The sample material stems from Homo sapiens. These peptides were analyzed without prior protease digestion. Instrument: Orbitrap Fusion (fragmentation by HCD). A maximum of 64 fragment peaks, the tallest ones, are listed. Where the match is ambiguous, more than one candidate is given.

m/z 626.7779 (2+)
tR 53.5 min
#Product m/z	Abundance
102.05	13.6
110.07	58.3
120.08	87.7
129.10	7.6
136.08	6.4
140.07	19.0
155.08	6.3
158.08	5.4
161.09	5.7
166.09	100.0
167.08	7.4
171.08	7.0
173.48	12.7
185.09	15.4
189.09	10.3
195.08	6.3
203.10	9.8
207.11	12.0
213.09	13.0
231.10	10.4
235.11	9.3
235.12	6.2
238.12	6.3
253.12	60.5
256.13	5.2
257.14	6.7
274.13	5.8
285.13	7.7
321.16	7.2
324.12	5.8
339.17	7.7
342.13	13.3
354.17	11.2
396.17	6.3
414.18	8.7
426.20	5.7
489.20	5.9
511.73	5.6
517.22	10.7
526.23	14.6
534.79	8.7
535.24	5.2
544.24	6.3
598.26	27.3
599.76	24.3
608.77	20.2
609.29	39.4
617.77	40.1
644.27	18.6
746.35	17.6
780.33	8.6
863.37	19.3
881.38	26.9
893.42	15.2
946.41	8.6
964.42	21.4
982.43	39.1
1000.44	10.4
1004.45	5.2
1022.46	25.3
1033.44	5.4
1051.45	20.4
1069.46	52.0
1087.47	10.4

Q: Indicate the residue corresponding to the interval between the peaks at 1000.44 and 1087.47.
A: Gap 87.03: serine (S), residue mass 87.03.

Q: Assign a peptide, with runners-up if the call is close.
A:
1. ETEFHPGTTSF (prob. 0.99)

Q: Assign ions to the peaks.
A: y(1)+ = 166.09, y(2)+ = 253.12, y(3)+ = 354.17, y(6)+ = 609.29, y(7)+ = 746.35, y(8)+ = 893.42, y(9)+ = 1022.46, y(9)++ = 511.73, b(2)+ = 231.10, b(5)+ = 644.27, b(9)+ = 1000.44, b(10)+ = 1087.47, b(10)++ = 544.24, y(2)-H2O+ = 235.11, y(9)-H2O+ = 1004.45, b(2)-H2O+ = 213.09, b(3)-H2O+ = 342.13, b(4)-H2O+ = 489.20, b(7)-H2O+ = 780.33, b(8)-H2O+ = 881.38, b(9)-H2O+ = 982.43, b(10)-H2O+ = 1069.46, b(10)-H2O++ = 535.24, a(1)+ = 102.05, a(2)+ = 203.10, precursor-H2O++ = 617.77, PG internal = 155.08, TS-CO internal = 161.09, TS-H2O internal = 171.08, TS internal = 189.09, HP internal = 235.12, PGT-H2O internal = 238.12, PGT internal = 256.13, FH-CO internal = 257.14, FH internal = 285.13, EFH-H2O internal = 396.17, EFH internal = 414.18, immonium H = 110.07, immonium F = 120.08